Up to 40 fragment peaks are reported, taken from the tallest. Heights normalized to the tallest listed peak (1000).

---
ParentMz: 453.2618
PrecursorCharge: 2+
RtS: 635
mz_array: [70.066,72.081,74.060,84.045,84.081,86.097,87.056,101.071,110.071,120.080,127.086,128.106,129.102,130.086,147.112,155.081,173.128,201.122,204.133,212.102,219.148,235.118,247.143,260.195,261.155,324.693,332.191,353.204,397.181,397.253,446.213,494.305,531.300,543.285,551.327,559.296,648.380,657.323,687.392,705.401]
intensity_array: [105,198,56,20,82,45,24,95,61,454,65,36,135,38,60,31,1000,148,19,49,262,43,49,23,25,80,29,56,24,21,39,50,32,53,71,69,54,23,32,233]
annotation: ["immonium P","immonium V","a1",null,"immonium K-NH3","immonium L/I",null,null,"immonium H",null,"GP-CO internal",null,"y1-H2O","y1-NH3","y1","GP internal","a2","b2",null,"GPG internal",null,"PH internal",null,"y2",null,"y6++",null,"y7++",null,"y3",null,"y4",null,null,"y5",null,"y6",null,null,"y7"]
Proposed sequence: TVGPGPHLK
Estimated confidence: high, 99%
Alternatives: none found
Mods: none; Molecular formula: C41H68N12O11; Calculated monoisotopic mass: 904.5131 Da; Precursor error: -4.4 ppm; Bond coverage: 7 of 8; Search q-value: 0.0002; Protein's organism: Nitrospira moscoviensis; Stretches of unproven order: T1-V2

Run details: Material from Nitrospira moscoviensis was analysed. Conditions of this sample: run type: fraction series; strain: M-1; genome: NZ_CP011801.1; material: cells; medium: NOB mineral salts medium with nitrite; setting: membrane bioreactor, steady state; extract: soluble protein fraction, high pH reversed-phase fractionated; fraction: high pH fraction 3. The protein sample was treated with trypsin for digestion. Measured on Q Exactive.